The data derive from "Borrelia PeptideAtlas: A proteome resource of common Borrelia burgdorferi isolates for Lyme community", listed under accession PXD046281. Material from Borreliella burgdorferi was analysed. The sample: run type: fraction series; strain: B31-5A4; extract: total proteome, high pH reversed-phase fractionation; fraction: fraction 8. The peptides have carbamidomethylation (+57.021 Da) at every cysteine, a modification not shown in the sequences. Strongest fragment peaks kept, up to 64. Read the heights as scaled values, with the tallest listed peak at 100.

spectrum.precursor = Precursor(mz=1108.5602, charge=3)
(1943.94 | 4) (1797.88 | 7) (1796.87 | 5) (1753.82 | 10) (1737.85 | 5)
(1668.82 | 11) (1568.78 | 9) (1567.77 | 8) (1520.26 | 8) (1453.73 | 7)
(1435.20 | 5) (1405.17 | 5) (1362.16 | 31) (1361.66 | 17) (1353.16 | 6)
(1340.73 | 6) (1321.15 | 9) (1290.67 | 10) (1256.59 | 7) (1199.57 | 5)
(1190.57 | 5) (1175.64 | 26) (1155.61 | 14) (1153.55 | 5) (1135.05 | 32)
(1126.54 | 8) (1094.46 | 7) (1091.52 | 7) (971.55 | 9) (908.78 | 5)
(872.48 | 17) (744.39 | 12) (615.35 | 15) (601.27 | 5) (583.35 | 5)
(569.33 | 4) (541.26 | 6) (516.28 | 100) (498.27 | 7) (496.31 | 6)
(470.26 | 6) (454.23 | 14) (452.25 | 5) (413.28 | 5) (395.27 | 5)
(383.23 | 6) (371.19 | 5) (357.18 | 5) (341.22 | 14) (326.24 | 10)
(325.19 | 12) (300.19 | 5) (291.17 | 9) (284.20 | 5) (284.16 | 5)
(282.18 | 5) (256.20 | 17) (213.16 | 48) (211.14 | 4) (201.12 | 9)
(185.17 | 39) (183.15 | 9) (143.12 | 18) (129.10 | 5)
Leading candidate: VIISTSPINEPNNFQTNYDGFVKEVPQGSK at M+1
Match probability: 90%
PTMs: none
Theoretical neutral mass: 3321.6517 Da
Share of listed intensity explained: 75%
Explained peaks:
mz,ion
129.10,y1-H2O
183.15,PI-CO internal
185.17,a2
201.12,IS internal
211.14,PI internal
213.16,b2
291.17,y3
325.19,PIN internal
326.24,b3
357.18,INE internal
395.27,b4-H2O
413.28,b4
454.23,PINE internal
496.31,b5-H2O
498.27,y5-H2O
516.28,y5
583.35,b6-H2O
601.27,PNNFQ internal
615.35,y6
744.39,y7
872.48,y8
971.55,y9
1126.54,y20-NH3^2+
1135.05,y20^2+
1175.64,y11
1190.57,y21-H2O^2+
1199.57,y21^2+
1256.59,y22^2+
1290.67,y12
1353.16,y24-NH3^2+
1361.66,y24^2+
1362.16,y24^2+ M+1
1405.17,y25^2+
1453.73,y13
1567.77,y14
1568.78,y14 M+1
1668.82,y15
1796.87,y16
1797.88,y16 M+1
1943.94,y17